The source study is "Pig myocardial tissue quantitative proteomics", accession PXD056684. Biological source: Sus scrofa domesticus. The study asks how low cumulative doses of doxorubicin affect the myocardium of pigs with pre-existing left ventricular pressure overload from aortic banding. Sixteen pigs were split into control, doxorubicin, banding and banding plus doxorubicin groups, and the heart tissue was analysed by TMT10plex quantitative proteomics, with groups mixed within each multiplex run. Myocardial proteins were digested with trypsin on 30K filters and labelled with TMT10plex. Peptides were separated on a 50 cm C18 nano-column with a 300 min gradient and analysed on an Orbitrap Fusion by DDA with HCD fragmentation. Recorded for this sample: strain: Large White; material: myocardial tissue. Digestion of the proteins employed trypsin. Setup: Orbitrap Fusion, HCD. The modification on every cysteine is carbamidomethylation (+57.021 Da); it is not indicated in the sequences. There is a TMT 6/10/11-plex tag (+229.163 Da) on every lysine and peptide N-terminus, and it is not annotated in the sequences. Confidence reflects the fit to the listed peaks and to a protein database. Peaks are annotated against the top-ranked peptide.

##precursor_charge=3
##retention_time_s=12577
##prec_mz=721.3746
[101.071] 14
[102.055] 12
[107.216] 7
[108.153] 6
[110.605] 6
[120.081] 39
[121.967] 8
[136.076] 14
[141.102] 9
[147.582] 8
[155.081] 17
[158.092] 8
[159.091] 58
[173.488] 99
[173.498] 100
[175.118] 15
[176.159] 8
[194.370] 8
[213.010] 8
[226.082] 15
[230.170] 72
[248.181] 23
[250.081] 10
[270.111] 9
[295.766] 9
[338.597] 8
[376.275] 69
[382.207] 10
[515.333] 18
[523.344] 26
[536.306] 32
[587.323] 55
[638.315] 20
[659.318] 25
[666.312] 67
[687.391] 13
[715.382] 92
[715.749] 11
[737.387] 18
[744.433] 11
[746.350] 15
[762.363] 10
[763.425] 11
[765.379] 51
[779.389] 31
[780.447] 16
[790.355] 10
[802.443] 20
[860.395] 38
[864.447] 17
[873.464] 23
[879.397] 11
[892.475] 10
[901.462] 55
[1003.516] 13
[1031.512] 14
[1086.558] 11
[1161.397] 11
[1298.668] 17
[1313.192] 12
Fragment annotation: {"230.17": "intact tag", "666.31": "b(3)", "765.38": "b(4)", "120.08": "immonium F", "638.32": "a(3)", "802.44": "y(7)", "515.33": "y(4)", "737.39": "a(4)", "864.45": "b(5)", "1298.67": "y(12)", "175.12": "y(1)", "1031.51": "y(9)", "102.06": "immonium E", "382.21": "int PGLN", "158.09": "y(1)-17"}
Top hit: FCEVVPGLNDTADNLLR 90%
Modified residues: only the fixed ones; Error: -1.0 ppm; Intensity explained: 27%; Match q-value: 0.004; Taxon: Sus scrofa; Measured neutral mass: 2161.102 Da